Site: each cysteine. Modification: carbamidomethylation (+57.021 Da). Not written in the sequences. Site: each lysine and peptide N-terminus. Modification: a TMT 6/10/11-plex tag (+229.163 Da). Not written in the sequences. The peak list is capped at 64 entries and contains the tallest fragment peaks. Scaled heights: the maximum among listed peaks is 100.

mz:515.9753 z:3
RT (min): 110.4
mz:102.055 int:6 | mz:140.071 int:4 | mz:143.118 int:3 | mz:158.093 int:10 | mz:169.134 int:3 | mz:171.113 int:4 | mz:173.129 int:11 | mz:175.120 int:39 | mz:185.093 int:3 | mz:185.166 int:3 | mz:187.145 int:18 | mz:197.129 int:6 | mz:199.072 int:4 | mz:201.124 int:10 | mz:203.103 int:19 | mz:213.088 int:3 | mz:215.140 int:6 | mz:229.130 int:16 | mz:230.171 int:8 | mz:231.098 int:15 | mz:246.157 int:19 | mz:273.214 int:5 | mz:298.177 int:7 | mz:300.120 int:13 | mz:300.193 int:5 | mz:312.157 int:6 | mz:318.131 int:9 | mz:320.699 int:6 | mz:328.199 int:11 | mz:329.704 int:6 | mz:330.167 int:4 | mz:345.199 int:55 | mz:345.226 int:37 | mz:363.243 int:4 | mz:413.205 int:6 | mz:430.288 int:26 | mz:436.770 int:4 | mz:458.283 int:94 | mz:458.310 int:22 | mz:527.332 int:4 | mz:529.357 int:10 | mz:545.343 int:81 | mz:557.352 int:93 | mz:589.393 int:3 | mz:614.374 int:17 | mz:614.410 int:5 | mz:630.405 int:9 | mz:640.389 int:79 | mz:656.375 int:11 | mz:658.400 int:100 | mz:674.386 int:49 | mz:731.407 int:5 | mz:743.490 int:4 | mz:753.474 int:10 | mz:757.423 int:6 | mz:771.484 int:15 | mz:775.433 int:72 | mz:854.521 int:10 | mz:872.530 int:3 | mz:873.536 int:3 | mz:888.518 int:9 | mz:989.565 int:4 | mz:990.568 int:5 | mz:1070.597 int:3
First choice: DIVTITESIVAR, 99%
Modifications: only the fixed ones | Elemental formula: C65[13C]4H121N16[15N]O22 | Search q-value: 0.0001 | Protein: Coenzyme F420:L-glutamate ligase-like domain-containing protein (Dhaf_4913, B8G0H1) | Location: 46-57 | Observed mass: 1544.904 Da | Order taken from the database: none
Fragment ions:
102.055: E immonium
143.118: int. VA-CO
158.093: y1-NH3
171.113: int. VA
173.129: int. VT-CO
175.120: y1
187.145: int. TI-CO
197.129: int. TI-H2O
201.124: int. VT
203.103: int. TE-CO
213.088: int. TE-H2O
215.140: int. TI
229.130: y2-NH3
230.171: cleaved tag
231.098: int. TE
246.157: y2
300.120: int. TES-H2O
300.193: int. SIV
312.157: int. ESI-H2O
318.131: int. TES
328.199: y3-NH3
330.167: int. ESI
345.199: b1
345.226: y3
430.288: a2
458.283: b2
458.310: y4
527.332: y5-H2O
529.357: a3
545.343: y5
557.352: b3
630.405: a4
640.389: b4-H2O
656.375: y6-H2O
658.400: b4
674.386: y6
743.490: a5
753.474: b5-H2O
757.423: y7-H2O
771.484: b5
775.433: y7
854.521: b6-H2O
872.530: b6
873.536: b6 isotope
888.518: y8
989.565: y9
990.568: y9 isotope
1070.597: b8-H2O

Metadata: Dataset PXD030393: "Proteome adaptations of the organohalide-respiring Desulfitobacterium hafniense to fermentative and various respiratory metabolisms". Source organism: Desulfitobacterium hafniense DCB-2. Sample details: strain: DCB-2; material: cells; extract: OFF-Gel peptide fraction; fraction: 01. The enzyme used for digestion was trypsin. For these measurements the instrument was Orbitrap Fusion Lumos and fragmentation was done by HCD.